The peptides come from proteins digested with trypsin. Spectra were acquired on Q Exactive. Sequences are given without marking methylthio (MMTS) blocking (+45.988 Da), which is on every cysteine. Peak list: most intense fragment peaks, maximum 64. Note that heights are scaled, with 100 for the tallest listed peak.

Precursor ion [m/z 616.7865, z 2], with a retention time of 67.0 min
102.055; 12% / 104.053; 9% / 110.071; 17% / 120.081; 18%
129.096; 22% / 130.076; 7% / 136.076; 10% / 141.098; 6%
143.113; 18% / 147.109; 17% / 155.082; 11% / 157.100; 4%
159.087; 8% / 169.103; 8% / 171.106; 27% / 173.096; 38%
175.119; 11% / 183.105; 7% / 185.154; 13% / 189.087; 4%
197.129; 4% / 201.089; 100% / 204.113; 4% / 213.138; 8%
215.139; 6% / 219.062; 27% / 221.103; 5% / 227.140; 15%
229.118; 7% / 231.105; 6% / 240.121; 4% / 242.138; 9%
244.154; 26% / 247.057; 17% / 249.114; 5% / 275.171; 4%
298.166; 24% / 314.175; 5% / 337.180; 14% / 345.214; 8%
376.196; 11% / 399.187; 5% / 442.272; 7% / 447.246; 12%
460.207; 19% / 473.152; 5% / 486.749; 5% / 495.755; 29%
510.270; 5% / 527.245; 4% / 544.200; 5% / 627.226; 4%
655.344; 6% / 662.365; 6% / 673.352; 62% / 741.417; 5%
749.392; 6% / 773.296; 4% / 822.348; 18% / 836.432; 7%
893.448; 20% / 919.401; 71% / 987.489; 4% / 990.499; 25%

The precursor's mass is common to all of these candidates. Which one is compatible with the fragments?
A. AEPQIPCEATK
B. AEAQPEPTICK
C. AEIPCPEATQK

Choice C, AEIPCPEATQK. Matched b and y ion counts: 1 for A, 1 for B and 8 for C.

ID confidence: confident
Explained peaks:
102.055	immonium E
201.089	b2
275.171	y2
314.175	b3
337.180	y6^2
399.187	internal PEAT
460.207	y8^2
473.152	internal PCPE
527.245	internal PEATQ
655.344	y6-18
673.352	y6
822.348	y7
919.401	y8
Likely interfering peptide: GLAPGSSGYGPLR, 2+, precursor 616.32. Ions: y1 175.119, y6 662.365, y7 749.392, y8 836.432, y9 893.448, y10 990.499